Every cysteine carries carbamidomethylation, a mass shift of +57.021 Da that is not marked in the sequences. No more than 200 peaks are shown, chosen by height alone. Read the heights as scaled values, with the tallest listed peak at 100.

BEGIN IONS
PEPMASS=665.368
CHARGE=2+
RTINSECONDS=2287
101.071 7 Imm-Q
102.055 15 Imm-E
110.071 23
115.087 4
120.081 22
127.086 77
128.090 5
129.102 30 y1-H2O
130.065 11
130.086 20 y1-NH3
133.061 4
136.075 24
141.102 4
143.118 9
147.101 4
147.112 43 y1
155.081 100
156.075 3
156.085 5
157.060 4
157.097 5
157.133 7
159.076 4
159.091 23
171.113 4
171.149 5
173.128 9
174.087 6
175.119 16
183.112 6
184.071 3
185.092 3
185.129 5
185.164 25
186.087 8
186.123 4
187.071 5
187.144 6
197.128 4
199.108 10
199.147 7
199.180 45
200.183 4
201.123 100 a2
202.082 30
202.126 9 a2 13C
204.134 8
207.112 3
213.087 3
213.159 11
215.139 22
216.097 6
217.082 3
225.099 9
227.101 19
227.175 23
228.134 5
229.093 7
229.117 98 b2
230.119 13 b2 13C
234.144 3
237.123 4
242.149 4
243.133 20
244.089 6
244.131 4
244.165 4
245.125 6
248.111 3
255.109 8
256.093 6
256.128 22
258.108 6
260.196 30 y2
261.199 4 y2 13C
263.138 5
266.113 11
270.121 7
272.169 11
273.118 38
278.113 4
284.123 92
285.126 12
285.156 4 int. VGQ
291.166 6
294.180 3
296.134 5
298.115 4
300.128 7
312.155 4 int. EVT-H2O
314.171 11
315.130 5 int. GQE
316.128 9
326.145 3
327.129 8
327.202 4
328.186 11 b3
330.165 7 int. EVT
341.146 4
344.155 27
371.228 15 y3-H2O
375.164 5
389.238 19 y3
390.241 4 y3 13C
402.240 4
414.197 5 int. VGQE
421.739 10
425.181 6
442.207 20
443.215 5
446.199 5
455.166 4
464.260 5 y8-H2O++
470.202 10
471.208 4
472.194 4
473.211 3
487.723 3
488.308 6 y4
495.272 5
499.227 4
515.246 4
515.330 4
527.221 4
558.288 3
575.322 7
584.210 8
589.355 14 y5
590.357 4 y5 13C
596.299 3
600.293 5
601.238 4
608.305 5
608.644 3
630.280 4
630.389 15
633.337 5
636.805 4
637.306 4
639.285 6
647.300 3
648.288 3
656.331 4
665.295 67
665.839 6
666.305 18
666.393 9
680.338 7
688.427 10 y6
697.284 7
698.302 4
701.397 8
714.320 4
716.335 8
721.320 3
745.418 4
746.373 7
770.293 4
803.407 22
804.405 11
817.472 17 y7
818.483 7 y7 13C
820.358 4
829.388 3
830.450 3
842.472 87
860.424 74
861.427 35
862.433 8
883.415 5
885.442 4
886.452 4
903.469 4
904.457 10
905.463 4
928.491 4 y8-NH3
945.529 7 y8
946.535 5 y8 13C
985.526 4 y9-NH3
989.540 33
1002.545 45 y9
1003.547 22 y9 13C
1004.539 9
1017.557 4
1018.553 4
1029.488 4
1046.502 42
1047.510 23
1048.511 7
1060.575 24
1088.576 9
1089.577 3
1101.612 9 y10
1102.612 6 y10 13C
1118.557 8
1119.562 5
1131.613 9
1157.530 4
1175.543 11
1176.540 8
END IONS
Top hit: DLVGQEVTVELK, 99%
Modified residues: none
Share of listed intensity explained: 25%
Backbone bonds with an ion: 10 of 11
From protein: Sm-like protein LSM2 (LSM2, Q1H595)
Location: 9-20
Protein's organism: Arabidopsis thaliana
Measured neutral mass: 1328.721 Da
Likely interfering peptide: GPEWGGGNWEIK/2 at m/z 665.31, with 155.08: b2, 284.12: b3, 470.20: b4, 527.22: b5, 803.41: y7, 860.42: y8, 1046.50: y9, 1175.54: y10

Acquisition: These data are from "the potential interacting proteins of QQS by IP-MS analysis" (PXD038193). The sample material stems from Arabidopsis thaliana. Recorded for this sample: material: anthers; time: flower stage 12-15; genotype: QQS overexpression (35S:QQS-GFP); extract: anti-GFP immunoprecipitation. Proteins were proteolysed with trypsin. Acquired on LTQ with HCD.